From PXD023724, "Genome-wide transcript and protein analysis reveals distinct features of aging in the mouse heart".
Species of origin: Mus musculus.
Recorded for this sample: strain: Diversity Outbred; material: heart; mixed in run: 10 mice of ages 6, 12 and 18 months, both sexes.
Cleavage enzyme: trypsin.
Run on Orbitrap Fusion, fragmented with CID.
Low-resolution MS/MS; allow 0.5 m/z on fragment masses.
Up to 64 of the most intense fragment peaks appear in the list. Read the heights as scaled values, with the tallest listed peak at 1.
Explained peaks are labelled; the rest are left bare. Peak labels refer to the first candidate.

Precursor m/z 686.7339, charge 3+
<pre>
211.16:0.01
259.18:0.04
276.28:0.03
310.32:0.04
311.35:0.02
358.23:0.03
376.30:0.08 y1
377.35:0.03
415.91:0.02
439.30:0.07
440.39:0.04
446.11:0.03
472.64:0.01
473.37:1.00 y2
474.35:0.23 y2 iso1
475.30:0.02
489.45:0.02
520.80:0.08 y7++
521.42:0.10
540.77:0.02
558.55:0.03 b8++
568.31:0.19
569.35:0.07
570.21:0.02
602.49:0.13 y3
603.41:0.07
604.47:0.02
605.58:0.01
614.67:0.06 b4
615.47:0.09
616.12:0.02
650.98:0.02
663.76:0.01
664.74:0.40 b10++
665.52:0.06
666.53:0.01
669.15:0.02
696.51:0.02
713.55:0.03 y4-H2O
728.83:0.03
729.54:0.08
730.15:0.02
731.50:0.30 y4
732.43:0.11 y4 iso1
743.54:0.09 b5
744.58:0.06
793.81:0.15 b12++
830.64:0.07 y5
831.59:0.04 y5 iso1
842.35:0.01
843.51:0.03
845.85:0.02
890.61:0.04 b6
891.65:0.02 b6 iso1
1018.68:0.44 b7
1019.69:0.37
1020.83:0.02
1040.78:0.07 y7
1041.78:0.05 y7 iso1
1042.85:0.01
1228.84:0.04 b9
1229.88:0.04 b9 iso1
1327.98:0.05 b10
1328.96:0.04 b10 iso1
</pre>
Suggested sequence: (tmt)-TVLAEFQPLVEEPK(tmt) (near certain, 99%)
Mods: a TMT 6/10/11-plex tag on the N-terminus and a TMT 6/10/11-plex tag on K14
Theoretical neutral mass: 2057.1814 Da
Matched intensity: 66%
Backbone bonds with an ion: 10 of 13
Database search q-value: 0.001
Cleavage: one end was not made by the enzyme
Residues the ladder does not order: T1-A4